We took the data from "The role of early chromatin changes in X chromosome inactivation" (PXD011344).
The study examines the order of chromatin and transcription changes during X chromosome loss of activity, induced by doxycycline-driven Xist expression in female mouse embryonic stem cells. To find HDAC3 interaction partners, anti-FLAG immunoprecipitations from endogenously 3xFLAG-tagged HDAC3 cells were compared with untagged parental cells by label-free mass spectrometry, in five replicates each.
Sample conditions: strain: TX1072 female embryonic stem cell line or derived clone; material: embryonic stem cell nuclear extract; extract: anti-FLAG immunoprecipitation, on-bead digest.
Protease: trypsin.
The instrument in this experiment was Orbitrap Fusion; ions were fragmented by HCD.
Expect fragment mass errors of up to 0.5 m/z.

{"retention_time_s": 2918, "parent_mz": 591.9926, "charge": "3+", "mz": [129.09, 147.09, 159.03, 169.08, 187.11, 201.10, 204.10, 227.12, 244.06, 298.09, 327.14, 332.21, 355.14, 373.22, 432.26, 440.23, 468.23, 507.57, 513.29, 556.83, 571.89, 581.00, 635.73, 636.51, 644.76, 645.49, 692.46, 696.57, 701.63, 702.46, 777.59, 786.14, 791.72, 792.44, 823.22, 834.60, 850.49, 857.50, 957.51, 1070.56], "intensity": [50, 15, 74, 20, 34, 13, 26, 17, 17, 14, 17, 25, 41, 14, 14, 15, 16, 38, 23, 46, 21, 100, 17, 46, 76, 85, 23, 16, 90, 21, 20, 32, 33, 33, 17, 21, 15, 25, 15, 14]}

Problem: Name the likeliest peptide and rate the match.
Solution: EGWLQFRPLVTDKGK
Est. probability: 99%

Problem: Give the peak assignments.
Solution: {"129.09": "y1-H2O", "147.09": "y1", "159.03": "immonium W", "169.08": "b2-H2O", "187.11": "b2", "204.10": "y2", "332.21": "y3", "355.14": "b3-H2O", "373.22": "b3", "468.23": "b4-H2O or y12+++", "507.57": "y9++ or b8++", "571.89": "y10-H2O++", "581.00": "y10++", "644.76": "y11++", "692.46": "y12-H2O++", "701.63": "y12++", "786.14": "b13++", "823.22": "y14++", "857.50": "y8"}

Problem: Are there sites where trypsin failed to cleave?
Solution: Cleavage did not occur after K13; the total is 1.

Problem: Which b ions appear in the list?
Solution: b2, b3 and b13.

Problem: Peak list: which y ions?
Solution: y1, y2, y3, y8, y10, y11, y12 and y14.

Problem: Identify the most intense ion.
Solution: mz=581.00; ion=y10++; description=the last 10 residues (FRPLVTDKGK), charge 2+